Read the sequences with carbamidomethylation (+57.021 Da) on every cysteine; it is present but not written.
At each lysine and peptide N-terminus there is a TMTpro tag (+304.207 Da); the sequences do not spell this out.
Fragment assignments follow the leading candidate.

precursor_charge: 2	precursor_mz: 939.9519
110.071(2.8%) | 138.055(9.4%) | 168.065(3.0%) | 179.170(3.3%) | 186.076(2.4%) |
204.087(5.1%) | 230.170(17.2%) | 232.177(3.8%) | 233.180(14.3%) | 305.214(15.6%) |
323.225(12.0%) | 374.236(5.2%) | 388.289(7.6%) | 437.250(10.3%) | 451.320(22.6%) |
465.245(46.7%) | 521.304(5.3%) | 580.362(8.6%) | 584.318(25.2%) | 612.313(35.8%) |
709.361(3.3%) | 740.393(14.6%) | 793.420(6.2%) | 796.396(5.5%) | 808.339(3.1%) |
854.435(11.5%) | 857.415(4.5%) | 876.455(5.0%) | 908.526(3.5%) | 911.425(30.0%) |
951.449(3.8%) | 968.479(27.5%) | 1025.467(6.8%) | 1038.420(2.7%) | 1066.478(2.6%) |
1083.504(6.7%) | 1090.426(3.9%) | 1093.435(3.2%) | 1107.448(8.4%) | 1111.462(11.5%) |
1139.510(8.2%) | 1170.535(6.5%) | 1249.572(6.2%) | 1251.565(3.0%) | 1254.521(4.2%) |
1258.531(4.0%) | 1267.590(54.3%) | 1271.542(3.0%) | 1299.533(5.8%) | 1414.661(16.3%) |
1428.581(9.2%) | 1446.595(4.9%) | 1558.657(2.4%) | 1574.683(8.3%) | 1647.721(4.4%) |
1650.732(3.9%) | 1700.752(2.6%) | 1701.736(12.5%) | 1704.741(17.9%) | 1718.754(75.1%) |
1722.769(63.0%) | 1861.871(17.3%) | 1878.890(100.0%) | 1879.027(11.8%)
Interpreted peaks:
  451.320 y1 +K
  580.362 y2 +E
  740.393 y3 +C
  854.435 y4 +N
  968.479 y5 +N
  1083.504 y6 +D
  1170.535 y7 +S
  1267.590 y8 +P
  1414.661 y9 +F
  465.245 b1 +C
  612.313 b2 +F
  709.361 b3 +P
  796.396 b4 +S
  911.425 b5 +D
  1025.467 b6 +N
  1139.510 b7 +N
  1299.533 b8 +C
  1428.581 b9 +E
  951.449 y5-NH3
  1066.478 y6-NH3
  1249.572 y8-H2O
  437.250 a1
  584.318 a2
  1271.542 a8
  1878.890 precursor
  305.214 whole tag
Possible identities:
- CFPSDNNCEK | very high
Calculated mass: 1877.8897 Da | Precursor error: -0.2 ppm | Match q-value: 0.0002 | Protein match: WD repeat-containing protein 44 (Wdr44, Q9R037) | Position in protein: 130-139

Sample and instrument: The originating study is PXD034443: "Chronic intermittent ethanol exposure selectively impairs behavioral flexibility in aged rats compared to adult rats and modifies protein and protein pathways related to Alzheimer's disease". The sample was sourced from Rattus norvegicus. The sample: material: hippocampus; time: aged (70 weeks old at start); tmt mix: ethanol gavage and water gavage rats; fraction: 23. For digestion, trypsin was used. Recorded on Q Exactive HF.